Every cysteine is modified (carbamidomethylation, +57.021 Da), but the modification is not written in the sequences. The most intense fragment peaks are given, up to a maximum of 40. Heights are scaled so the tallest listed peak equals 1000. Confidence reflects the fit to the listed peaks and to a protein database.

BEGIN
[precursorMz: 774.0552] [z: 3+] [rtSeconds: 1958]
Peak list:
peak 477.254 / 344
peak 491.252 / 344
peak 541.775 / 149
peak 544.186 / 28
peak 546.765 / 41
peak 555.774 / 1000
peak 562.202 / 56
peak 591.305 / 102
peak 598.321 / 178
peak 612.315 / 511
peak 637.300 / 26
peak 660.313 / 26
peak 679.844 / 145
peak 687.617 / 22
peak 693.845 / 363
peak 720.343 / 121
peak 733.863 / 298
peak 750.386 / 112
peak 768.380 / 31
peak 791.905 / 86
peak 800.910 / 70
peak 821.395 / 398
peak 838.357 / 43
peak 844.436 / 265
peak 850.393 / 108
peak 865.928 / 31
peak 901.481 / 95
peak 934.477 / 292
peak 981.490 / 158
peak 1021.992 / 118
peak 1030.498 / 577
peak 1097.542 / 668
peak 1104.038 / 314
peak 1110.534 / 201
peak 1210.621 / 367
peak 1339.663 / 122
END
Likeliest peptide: IFSGRPDAHEIYITETDDIK
How sure: near certain
Precursor error: +2.4 ppm; Explained intensity: 80%; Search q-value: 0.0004; Observed mass: 2319.144 Da; Residues the ladder does not order: S3-A8, T16-K20
Peaks accounted for: [(555.774, "b10++"), (1097.542, "y9+"), (1030.498, "y18++"), (612.315, "b11++"), (821.395, "y7+"), (1210.621, "y10+"), (693.845, "b12++"), (491.252, "b9++"), (1104.038, "y19++"), (934.477, "y8+"), (844.436, "b8+"), (1110.534, "b10+"), (981.490, "b9+"), (1339.663, "y11+"), (720.343, "y6+"), (1021.992, "b18-H2O++"), (750.386, "b13++"), (591.305, "y5+"), (791.905, "b14-H2O++"), (800.910, "b14++"), (546.765, "b10-H2O++"), (768.380, "prec-NH3+++")]

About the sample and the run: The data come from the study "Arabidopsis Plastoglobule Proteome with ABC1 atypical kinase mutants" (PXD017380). The origin of the sample is Arabidopsis thaliana. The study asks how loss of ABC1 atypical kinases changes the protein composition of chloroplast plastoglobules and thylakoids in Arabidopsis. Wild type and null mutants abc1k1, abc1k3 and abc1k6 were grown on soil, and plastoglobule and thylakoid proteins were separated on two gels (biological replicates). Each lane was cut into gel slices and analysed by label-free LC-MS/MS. The sample: strain: Col-0; time: 2.5 weeks growth; medium: soil, 16 hour photoperiod. The digest was prepared with trypsin. The instrument was Q Exactive.